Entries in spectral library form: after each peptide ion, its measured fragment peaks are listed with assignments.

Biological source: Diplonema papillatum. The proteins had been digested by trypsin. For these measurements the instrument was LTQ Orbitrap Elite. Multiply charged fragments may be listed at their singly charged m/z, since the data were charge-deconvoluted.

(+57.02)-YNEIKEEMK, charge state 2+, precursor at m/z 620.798
```
(129.103, 2) [y1-18]
(147.113, 2) [y1]
(193.098, 6) [a1]
(278.155, 3) [y2]
(290.116, 2)
(335.136, 3) [b2]
(407.202, 1) [y3]
(464.182, 2) [b3]
(510.756, 3) [y8^2]
(536.245, 2) [y4]
(599.864, 2)
(611.805, 1) [precursor-18^2]
(612.289, 3) [precursor-17^2]
(614.347, 1)
(664.340, 3) [y5]
(777.414, 2) [y6]
(906.469, 3) [y7]
(963.448, 4) [b7]
(1031.499, 2)
(1094.507, 2) [b8]
(1240.593, 100) [precursor]
```
Confidence in the match: highly likely

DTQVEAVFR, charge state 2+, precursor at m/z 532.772
```
(120.081, 9) [immonium F]
(129.102, 9)
(130.237, 7)
(133.523, 7)
(136.441, 9)
(138.214, 7)
(143.118, 25)
(170.742, 7)
(186.088, 15)
(189.089, 37) [a2]
(195.444, 7)
(199.071, 24) [b2-18]
(200.139, 15)
(201.124, 17)
(206.305, 8)
(207.113, 12)
(209.161, 9)
(212.034, 7)
(217.083, 32) [b2]
(219.134, 9)
(220.328, 8)
(242.152, 16)
(290.793, 7)
(322.190, 9) [y2]
(327.131, 31) [b3-18]
(330.168, 8)
(345.141, 26) [b3]
(397.026, 8)
(401.205, 13)
(405.877, 9)
(415.732, 21) [y7-18^2]
(421.260, 12) [y3]
(444.211, 13) [b4]
(450.649, 8)
(475.360, 7)
(492.297, 35) [y4]
(503.750, 8)
(518.250, 10)
(523.768, 8) [precursor-18^2]
(552.680, 9)
(566.745, 9)
(621.341, 97) [y5]
(636.813, 9)
(676.338, 35)
(695.736, 9)
(720.408, 100) [y6]
(788.206, 13)
(831.454, 14)
(845.390, 26)
(848.476, 28) [y7]
(867.652, 8)
(949.404, 8)
(951.478, 14)
```
Confidence in the match: almost certain